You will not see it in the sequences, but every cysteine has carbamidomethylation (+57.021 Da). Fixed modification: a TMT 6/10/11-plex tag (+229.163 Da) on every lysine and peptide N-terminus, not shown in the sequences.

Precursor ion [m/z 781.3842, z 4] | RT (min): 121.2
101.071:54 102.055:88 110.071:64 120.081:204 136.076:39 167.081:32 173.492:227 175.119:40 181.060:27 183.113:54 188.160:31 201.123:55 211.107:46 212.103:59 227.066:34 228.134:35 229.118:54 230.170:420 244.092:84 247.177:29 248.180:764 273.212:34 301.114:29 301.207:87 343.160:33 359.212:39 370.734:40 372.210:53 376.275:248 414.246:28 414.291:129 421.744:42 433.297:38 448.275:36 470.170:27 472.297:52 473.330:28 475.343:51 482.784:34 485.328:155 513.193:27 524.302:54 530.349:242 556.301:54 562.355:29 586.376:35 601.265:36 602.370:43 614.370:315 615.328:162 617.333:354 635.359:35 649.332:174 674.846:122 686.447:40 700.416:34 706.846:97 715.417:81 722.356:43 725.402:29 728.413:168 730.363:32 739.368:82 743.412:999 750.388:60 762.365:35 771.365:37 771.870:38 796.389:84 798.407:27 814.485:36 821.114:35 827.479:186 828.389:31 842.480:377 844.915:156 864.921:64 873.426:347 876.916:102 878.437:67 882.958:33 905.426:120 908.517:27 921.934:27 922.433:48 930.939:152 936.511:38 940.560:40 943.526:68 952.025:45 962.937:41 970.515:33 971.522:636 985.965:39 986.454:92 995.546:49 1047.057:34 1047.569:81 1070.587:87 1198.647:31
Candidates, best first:
#1 ALAEEVEVQDGPNEDGEM[+15.9949]FMRPGK: 0.75
#2 ALAEEVEVQDGPNEDGEMFM[+15.9949]RPGK: 0.20
These differ only in where the modification sits.
Neutral mass: 3121.508 Da
Ions assigned under the best match: Q immonium 101.071; E immonium 102.055; F immonium 120.081; int(EV-CO) 201.123; int(EV-H2O) 211.107; int(PN) 212.103; int(VQ) 228.134; int(EV) 229.118; cleaved tag 230.170; int(QD) 244.092; a1 273.212; int(QDG) 301.114; b1 301.207; int(VQD) 343.160; y1 376.275; b2 414.291; y2 433.297; y6^2+ 482.784; b3 485.328; int(PNEDG) 513.193; y7-CH4SO^2+ 524.302; y3 530.349; y7^2+ 556.301; a4 586.376; b4 614.370; y9-CH4SO^2+ 617.333; y9^2+ 649.332; y10-CH4SO^2+ 674.846; y4 686.447; y10^2+ 706.846; a5 715.417; b5-H2O 725.402; y11-CH4SO^2+ 739.368; b5 743.412; y11-H2O^2+ 762.365; y11^2+ 771.365; y11^2+ isotope 771.870; y12-CH4SO^2+ 796.389; a6 814.485; y12^2+ 828.389; b6 842.480; y13-CH4SO^2+ 844.915; y14-CH4SO^2+ 873.426; y13^2+ 876.916; y14^2+ 905.426; y15-CH4SO^2+ 930.939; a7 943.526; y15^2+ 962.937; b7 971.522; b8 1070.587; b9 1198.647

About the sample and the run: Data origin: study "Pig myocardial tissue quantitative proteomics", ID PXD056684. In terms of species, the sample is from Sus scrofa domesticus. Protein cleavage by trypsin. Fragmentation was carried out by HCD, with Orbitrap Fusion as the instrument.